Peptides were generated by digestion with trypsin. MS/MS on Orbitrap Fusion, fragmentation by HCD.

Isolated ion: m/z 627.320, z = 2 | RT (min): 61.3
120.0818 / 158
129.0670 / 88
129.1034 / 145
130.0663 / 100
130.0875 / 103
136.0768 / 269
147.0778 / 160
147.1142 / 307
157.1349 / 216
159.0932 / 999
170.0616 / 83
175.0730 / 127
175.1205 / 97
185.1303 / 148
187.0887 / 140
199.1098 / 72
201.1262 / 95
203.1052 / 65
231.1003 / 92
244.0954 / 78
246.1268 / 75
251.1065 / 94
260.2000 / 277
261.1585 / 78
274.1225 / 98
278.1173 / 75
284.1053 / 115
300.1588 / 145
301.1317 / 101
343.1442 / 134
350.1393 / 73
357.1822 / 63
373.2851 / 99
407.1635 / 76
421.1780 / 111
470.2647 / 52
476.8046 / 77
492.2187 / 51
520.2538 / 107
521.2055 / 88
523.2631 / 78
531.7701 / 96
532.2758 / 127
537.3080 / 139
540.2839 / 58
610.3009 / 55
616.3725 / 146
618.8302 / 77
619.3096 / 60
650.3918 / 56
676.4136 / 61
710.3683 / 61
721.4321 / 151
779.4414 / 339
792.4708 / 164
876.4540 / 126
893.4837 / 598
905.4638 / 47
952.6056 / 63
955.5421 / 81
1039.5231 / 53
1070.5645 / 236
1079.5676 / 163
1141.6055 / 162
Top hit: SSWNYNEILK (confidence 99%)
Mods: none
Elemental formula: C57H84N14O18
Monoisotopic mass: 1252.6088 Da
Explained intensity: 57%
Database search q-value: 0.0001
Precursor neutral mass: 1252.625 Da
Order not fixed by the main ion series: N6-E7
Fragment annotation: 129.1034 (y1-H2O), 130.0875 (y1-NH3), 136.0768 (imm. Y), 147.0778 (a2), 147.1142 (y1), 159.0932 (imm. W), 175.0730 (b2), 244.0954 (internal NE), 246.1268 (internal SW-CO), 260.2000 (y2), 274.1225 (internal SW), 278.1173 (internal NY), 301.1317 (internal WN), 343.1442 (b3-H2O), 357.1822 (internal NEI), 373.2851 (y3), 407.1635 (internal YNE), 470.2647 (internal NEIL), 521.2055 (internal NYNE), 531.7701 (y8-NH3++), 532.2758 (y8-NH3++ M+1), 540.2839 (y8++), 616.3725 (y5), 779.4414 (y6), 876.4540 (y7-NH3), 893.4837 (y7), 1079.5676 (y8)
Likely interfering peptide: IADYAAIYLNK [z=2] - 185.1303 (b2), 261.1585 (y2), 300.1588 (b3), 537.3080 (y4), 650.3918 (y5), 721.4321 (y6), 792.4708 (y7), 955.5421 (y8), 1070.5645 (y9), 1141.6055 (y10)